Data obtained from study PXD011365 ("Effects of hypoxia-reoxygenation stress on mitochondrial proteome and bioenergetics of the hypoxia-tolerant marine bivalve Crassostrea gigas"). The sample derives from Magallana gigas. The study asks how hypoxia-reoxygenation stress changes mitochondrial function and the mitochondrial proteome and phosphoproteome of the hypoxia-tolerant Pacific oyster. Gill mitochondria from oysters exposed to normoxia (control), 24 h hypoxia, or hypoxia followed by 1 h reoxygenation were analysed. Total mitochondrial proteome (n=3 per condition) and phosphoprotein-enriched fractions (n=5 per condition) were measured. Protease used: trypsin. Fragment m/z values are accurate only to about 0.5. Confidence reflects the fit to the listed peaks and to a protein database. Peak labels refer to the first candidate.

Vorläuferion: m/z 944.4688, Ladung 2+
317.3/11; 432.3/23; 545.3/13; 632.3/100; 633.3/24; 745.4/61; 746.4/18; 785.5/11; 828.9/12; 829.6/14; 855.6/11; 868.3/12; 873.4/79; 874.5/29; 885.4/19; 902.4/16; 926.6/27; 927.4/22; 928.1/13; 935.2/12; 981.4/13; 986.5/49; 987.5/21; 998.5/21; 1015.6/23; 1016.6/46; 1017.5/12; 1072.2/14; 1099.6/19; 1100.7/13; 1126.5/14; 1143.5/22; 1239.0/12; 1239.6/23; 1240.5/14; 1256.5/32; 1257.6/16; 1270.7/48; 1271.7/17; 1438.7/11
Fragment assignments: 317.3 is y3, 432.3 is y4, 545.3 is y5, 632.3 is y6, 745.4 is y7, 873.4 is y8, 986.5 is y9, 1099.6 is y10, 1270.7 is y12, 902.4 is b9, 1015.6 is b10, 1143.5 is b11, 1256.5 is b12, 885.4 is b9-NH3, 998.5 is b10-NH3, 1126.5 is b11-NH3, 1239.6 is b12-NH3, 1438.7 is b14-H2O, 633.3 is y6 isotope, 746.4 is y7 isotope, 874.5 is y8 isotope, 987.5 is y9 isotope, 1100.7 is y10 isotope, 1240.5 is b12-NH3 isotope, 1257.6 is b12 isotope, 1271.7 is y12 isotope
ID: ACSNNQGNLLQLSIDAAR
Certainty: very high, 99%
Modified residues: none
Monoisotopic mass: 1886.9269 Da
Intensity explained: 76%
Backbone bonds with an ion: 9 of 17
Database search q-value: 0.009
Source protein: methylmalonyl-CoA mutase (CGI_10009501, K1QE55)
Position in protein: 527-544
Stretches of unproven order: A1-Q6, G7-N8, A16-R18